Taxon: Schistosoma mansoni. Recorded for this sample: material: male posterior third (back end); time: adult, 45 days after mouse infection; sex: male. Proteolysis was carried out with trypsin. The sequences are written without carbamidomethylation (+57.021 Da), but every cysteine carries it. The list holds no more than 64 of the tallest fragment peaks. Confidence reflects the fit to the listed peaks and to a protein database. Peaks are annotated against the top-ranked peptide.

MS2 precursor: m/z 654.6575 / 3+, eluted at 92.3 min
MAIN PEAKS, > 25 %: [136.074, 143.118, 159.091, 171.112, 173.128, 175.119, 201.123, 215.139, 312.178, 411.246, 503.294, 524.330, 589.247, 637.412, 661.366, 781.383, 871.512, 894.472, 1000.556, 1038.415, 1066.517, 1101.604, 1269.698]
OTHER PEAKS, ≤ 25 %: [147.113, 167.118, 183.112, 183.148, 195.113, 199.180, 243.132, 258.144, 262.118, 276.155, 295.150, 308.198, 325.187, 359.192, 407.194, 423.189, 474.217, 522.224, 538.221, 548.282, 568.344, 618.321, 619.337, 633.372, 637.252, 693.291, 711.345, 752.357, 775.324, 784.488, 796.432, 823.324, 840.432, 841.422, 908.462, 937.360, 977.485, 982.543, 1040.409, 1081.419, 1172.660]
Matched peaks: {"175.119": "y1 +R", "312.178": "y2 +H", "411.246": "y3 +V", "524.330": "y4 +I", "637.412": "y5 +L", "784.488": "y6 +F", "871.512": "y7 +S", "1000.556": "y8 +E", "1101.604": "y9 +T", "1269.698": "y11 +PA", "201.123": "b2 +LS", "693.291": "b7", "295.150": "y2-NH3", "982.543": "y8-H2O", "183.112": "b2-H2O", "173.128": "a2"}
Peptide: LSSSGM[+15.9949]NPATESFLIVHR
Estimated probability: 90%
Could also be: none
Mods: oxidation on M6 | Chemical formula: C84H136N24O28S | Matched intensity: 38% | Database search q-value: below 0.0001